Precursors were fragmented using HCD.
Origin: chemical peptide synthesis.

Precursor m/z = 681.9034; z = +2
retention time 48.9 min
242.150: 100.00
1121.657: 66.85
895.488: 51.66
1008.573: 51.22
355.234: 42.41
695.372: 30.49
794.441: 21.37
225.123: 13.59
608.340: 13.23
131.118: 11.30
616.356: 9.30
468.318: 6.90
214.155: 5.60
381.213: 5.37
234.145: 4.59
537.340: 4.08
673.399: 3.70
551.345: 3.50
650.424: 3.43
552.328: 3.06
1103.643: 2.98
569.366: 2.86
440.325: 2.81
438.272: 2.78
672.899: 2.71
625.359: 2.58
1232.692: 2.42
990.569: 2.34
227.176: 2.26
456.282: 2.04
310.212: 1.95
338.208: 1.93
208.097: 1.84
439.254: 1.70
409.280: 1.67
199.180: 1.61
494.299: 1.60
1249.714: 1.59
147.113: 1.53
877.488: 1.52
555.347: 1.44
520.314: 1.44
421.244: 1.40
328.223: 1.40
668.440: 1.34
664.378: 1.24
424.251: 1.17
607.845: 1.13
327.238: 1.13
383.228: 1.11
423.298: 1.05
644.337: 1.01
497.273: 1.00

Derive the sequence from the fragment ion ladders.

Given a precursor m/z of 681.9034 and a charge of 2+, the neutral mass equals 1361.792 Da.

Reading from the C-terminal end, the y series starts at water plus a proton (19.018):
y1 147.113: +128.095 = K
y2 234.145: +87.032 = S
y3 381.213: +147.068 = F
y4 494.299: +113.086 = L/I
y(n) 608.340: +114.041 = maybe N, or G + G
y(n) 695.372: +87.032 = S
y(n) 794.441: +99.069 = V
y(n) 895.488: +101.047 = T
y(n) 1008.573: +113.085 = L/I
y(n) 1121.657: +113.084 = L/I
y(n) 1249.714: +128.057 = Q
Final y -> MH+: 113.09 = L/I

b series from the N-terminal end, starting value H+ (1.007):
b2 242.150: +241.143 = a gap that could be L/I + Q
b3 355.234: +113.084 = L/I
b4 468.318: +113.084 = L/I
b5 569.366: +101.048 = T
b6 668.440: +99.074 = V

Sequence with mass gaps: LQLLTVS[gap 114.041]LFSK. L = Leu or Ile.

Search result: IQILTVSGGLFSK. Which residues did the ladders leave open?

114.041 = GG (calculated 114.043)
Its calculated mass is 1361.792 Da, and the precursor gives 1361.792.

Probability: 0.99
Fragment annotation: {"y1": 147.113, "y2": 234.145, "y3": 381.213, "y4": 494.299, "y6": 608.340, "y7": 695.372, "y8": 794.441, "y9": 895.488, "y10": 1008.573, "y11": 1121.657, "y12": 1249.714, "y12^2": 625.359, "b2": 242.150, "b3": 355.234, "b4": 468.318, "b5": 569.366, "b6": 668.440, "y10-H2O": 990.569, "y11-H2O": 1103.643, "y12-NH3": 1232.692, "y12-H2O^2": 616.356, "b2-NH3": 225.123, "b3-NH3": 338.208, "b6-H2O": 650.424, "a2": 214.155, "a3": 327.238, "a4": 440.325, "prec-H2O^2": 672.899, "internal IL-CO": 199.180, "internal IL": 227.176, "internal ILT-H2O": 310.212, "internal ILT": 328.223, "internal QILT": 456.282, "prec-H2O^2+i": 673.399}